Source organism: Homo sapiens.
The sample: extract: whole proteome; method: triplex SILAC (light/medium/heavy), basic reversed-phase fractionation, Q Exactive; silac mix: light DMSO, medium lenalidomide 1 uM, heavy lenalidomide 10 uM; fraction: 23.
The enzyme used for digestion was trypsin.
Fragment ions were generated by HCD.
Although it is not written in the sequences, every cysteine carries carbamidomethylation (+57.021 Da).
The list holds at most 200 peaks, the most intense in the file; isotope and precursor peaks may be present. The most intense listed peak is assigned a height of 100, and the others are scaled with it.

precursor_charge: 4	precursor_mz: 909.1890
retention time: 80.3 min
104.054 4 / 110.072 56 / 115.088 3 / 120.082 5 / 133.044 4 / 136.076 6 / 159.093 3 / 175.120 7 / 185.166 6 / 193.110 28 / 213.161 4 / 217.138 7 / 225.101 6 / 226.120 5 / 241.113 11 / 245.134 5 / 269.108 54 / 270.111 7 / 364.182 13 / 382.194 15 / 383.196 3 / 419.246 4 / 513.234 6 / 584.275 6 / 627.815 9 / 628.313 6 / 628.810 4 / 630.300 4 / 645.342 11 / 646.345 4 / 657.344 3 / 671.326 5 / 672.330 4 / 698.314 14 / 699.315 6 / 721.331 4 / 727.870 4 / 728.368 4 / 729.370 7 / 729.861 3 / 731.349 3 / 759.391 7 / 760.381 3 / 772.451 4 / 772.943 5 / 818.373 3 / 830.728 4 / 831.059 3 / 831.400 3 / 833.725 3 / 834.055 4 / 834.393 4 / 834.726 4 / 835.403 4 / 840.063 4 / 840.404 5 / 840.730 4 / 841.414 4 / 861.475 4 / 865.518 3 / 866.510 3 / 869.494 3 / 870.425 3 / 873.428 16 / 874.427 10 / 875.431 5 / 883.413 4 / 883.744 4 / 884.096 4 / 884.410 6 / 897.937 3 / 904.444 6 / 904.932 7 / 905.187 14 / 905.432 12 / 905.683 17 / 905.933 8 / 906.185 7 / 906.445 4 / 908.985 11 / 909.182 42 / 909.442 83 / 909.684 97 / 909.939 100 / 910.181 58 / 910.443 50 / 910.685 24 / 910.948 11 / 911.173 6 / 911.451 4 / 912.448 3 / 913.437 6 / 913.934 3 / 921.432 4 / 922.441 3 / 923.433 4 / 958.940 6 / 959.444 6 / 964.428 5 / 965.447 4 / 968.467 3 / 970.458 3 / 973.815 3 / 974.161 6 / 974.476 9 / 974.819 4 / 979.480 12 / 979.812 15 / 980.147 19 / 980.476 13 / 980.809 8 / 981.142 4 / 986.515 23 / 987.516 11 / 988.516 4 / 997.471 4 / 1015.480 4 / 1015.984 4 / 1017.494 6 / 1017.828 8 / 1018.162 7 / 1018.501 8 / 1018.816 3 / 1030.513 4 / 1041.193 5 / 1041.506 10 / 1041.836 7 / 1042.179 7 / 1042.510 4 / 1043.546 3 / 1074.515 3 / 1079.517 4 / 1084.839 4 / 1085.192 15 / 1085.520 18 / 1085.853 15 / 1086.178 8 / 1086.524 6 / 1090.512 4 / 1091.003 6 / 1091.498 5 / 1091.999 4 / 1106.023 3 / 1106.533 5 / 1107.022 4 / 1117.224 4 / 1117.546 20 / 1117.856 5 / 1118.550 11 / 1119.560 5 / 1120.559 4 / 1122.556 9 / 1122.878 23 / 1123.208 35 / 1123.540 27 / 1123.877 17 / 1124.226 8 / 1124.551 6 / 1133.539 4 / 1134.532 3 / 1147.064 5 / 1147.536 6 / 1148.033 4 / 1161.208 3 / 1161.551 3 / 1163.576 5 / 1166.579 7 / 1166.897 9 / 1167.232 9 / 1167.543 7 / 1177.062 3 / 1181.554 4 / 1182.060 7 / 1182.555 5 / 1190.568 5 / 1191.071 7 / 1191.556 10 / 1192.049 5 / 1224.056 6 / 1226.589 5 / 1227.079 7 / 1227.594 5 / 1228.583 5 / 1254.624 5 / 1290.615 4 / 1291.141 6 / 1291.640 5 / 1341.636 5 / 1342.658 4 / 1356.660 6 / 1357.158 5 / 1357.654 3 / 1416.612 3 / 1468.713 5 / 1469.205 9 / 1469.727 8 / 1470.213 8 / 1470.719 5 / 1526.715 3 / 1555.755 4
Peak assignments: 175.120 -> y1, 419.246 -> y3, 645.342 -> y5, 759.391 -> y6, 873.428 -> y7, 986.515 -> y8, 1117.546 -> y9, 1254.624 -> y10, 627.815 -> y10^2, 1341.636 -> y11, 671.326 -> y11^2, 727.870 -> y12^2, 897.937 -> y15^2, 1106.023 -> y18^2, 1226.589 -> y20^2, 1290.615 -> y21^2, 904.444 -> y22^3, 1468.713 -> y24^2, 979.480 -> y24^3, 1017.494 -> y25^3, 1084.839 -> y27^3, 1122.556 -> y28^3, 269.108 -> b2, 382.194 -> b3, 513.234 -> b4, 584.275 -> b5, 698.314 -> b6, 923.433 -> b8, 1090.512 -> b18^2, 1147.064 -> b19^2, 1190.568 -> b20^2, 883.413 -> b22^3, 364.182 -> b3-H2O, 905.432 -> b8-H2O, 968.467 -> b16-H2O^2, 1181.554 -> b20-H2O^2, 1182.060 -> b20-NH3^2, 241.113 -> a2, 904.932 -> precursor-NH3^4, 909.182 -> precursor^4, 217.138 -> int(MI-CO), 225.101 -> int(SH), 226.120 -> int(PQ), 245.134 -> int(MI), 104.054 -> immonium M, 110.072 -> immonium H, 270.111 -> b2 13C, 383.196 -> b3 13C, 628.313 -> y10^2 13C, 628.810 -> y10^2 13C2, 646.345 -> y5 13C, 699.315 -> b6 13C, 728.368 -> y12^2 13C, 874.427 -> y7 13C, 875.431 -> y7 13C2, 883.744 -> b22^3 13C, 905.187 -> precursor-NH3^4 13C, 979.812 -> y24^3 13C, 980.147 -> y24^3 13C2, 980.476 -> y24^3 13C3, 987.516 -> y8 13C, 988.516 -> y8 13C2, 1017.828 -> y25^3 13C, 1018.162 -> y25^3 13C2, 1018.501 -> y25^3 13C3, 1106.533 -> y18^2 13C, 1118.550 -> y9 13C, 1119.560 -> y9 13C2, 1120.559 -> y9 13C3, 1182.555 -> b20-NH3^2 13C, 1191.071 -> b20^2 13C, 1469.205 -> y24^2 13C
Assignment: HMIMANPQMQQLMERNPEISHMLNNPELMR
Estimated confidence: 99%
PTMs: none | Molecular formula: C151H249N47O45S6 | Theoretical neutral mass: 3632.6965 Da | Error: +8.4 ppm | Share of listed intensity explained: 36% | Cleavages seen: 20 of 29 | Protein: Ubiquilin-4 (UBQLN4, Q9NRR5) | Precursor neutral mass: 3632.727 Da